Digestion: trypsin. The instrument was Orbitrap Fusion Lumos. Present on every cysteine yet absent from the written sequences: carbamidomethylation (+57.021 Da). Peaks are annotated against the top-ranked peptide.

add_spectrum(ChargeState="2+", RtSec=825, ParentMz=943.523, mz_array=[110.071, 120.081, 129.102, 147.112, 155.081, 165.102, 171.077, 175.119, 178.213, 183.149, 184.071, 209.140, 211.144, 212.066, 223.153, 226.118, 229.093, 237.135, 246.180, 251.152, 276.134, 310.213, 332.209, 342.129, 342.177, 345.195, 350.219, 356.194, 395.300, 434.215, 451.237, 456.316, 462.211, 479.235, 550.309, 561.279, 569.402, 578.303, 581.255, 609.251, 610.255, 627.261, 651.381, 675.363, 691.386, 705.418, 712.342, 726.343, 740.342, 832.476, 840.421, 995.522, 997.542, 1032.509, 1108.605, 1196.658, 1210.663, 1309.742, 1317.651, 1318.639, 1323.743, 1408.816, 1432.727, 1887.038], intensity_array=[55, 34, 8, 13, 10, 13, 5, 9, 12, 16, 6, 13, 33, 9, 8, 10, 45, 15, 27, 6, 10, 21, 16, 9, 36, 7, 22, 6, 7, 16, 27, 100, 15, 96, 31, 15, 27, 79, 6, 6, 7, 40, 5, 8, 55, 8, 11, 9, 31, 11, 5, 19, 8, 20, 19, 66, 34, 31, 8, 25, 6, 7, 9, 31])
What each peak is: y1 +K = 147.112, y2 +V = 246.180, y4 +PL = 456.316, y5 +L = 569.402, b2 +NN = 229.093, b3 +L = 342.177, b4 +H = 479.235, b5 +V = 578.303, b6 +L = 691.386, b9 +PDE = 1032.509, b12 +LGD = 1317.651, y1-H2O = 129.102, b2-NH3 = 212.066, b4-NH3 = 462.211, b5-NH3 = 561.279, a4 = 451.237, a5 = 550.309, internal-LP-CO = 183.149, internal-HV-CO = 209.140, internal-LP = 211.144, internal-LH-CO = 223.153, internal-HV = 237.135, internal-LH = 251.152, internal-VLP = 310.213, internal-PDE = 342.129, internal-LHV = 350.219, internal-PDELGD = 627.261, imm. H = 110.071
Peptide candidates:
  NNLHVLPDELGDLPLVK, 99%
PTMs: none | Formula: C85H140N22O26 | Monoisotopic mass: 1885.0309 Da | Share of listed intensity explained: 62% | Bonds covered: 10 of 16 | Measured neutral mass: 1885.031 Da